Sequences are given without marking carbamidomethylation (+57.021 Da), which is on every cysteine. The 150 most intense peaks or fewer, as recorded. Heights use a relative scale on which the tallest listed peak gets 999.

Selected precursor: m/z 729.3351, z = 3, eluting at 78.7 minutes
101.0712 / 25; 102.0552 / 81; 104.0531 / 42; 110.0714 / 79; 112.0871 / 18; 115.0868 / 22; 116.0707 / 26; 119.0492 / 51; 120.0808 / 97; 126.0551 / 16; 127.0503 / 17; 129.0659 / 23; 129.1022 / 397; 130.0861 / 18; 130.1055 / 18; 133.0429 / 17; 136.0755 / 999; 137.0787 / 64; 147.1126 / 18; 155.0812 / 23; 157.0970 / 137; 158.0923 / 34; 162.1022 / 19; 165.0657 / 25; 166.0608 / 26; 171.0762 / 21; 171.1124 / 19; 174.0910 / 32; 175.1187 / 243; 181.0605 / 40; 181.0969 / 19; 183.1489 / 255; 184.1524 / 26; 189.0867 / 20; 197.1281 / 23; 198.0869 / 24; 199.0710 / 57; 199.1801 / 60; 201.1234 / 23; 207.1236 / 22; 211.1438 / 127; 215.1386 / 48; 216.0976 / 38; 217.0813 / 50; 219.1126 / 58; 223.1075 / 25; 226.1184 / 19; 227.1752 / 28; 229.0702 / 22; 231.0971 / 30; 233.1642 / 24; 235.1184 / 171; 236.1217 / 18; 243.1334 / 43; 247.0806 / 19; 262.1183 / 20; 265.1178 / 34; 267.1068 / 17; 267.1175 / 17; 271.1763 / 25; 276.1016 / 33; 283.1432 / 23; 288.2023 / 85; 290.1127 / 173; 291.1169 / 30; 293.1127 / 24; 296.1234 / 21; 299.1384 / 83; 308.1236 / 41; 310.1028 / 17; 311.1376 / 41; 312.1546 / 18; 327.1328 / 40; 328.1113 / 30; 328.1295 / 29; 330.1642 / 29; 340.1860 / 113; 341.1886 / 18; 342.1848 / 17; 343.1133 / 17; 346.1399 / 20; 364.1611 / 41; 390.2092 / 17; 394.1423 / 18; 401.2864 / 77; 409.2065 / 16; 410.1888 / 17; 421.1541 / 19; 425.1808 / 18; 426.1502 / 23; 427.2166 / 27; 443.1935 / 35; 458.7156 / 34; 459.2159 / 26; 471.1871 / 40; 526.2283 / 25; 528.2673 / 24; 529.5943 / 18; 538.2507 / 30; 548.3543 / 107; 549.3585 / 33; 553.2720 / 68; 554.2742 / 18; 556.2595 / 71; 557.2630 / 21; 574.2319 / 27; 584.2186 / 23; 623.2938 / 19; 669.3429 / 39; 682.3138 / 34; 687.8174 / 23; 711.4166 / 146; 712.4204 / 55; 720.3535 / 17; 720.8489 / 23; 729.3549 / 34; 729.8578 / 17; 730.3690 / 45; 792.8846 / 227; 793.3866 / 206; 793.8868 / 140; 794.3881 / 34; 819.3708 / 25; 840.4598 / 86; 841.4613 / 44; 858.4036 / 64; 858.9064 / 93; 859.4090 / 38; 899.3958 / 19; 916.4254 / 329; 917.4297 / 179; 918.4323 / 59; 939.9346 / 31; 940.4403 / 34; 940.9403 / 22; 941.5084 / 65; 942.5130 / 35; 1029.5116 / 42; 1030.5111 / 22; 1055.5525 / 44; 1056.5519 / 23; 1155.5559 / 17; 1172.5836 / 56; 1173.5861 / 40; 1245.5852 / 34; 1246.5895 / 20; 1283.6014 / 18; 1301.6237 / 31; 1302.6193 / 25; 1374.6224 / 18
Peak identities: y1+ 175.12 | y3+ 390.21 | y4+ 553.27 | y5+ 682.31 | y6+ 819.37 | y6++ 410.19 | y7+ 916.43 | y7++ 458.72 | y8+ 1029.51 | y10+ 1245.59 | y10++ 623.29 | y11+ 1374.62 | y11++ 687.82 | y13++ 792.88 | y14++ 858.40 | y15++ 939.93 | b3+ 308.12 | b4+ 471.19 | y1-NH3+ 158.09 | y7-NH3+ 899.40 | b2-H2O+ 127.05 | b3-H2O+ 290.11 | b5-H2O+ 584.22 | a4+ 443.19 | internal LES-H2O 312.15 | internal LES 330.16 | internal PLE 340.19 | internal MPL 342.18 | internal PHE 364.16 | internal PLES 427.22 | internal PLESE 556.26 | internal PLESEI 669.34 | immonium Q 101.07 | immonium E 102.06 | immonium M 104.05 | immonium H 110.07 | immonium R-NH3 112.09 | immonium Y 136.08 | immonium Y iso1 137.08 | b3-H2O+ iso1 291.12 | internal PLE iso1 341.19 | y7++ iso1 459.22 | y4+ iso1 554.27 | internal PLESE iso1 557.26 | y13++ iso1 793.39 | y13++ iso2 793.89 | y13++ iso3 794.39 | y14++ iso1 858.91 | y14++ iso2 859.41 | y7+ iso1 917.43 | y7+ iso2 918.43 | y15++ iso1 940.44 | y15++ iso2 940.94 | y8+ iso1 1030.51 | y10+ iso1 1246.59
Rank 1: GSYYMPLESEIPHEYSQR (very high)
PTMs: none | Elemental formula: C97H140N24O32S | Monoisotopic mass: 2184.9786 Da | Error: +2.2 ppm | Intensity explained: 51% | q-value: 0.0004 | Source protein: Innexin (Bma-inx-5, A0A0J9XST8) | Residues the ladder does not order: G1-Y3, P6-L7, S9-E10, S16-Q17

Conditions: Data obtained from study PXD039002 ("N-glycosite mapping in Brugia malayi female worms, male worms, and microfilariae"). Organism(s): Brugia malayi. Sample details: material: microfilariae; time: microfilariae; treatment: PNGase F deglycosylation in 18O water; extract: total tryptic peptides (no enrichment). Proteins were digested with trypsin. The instrument was Q Exactive, and the fragmentation method was HCD.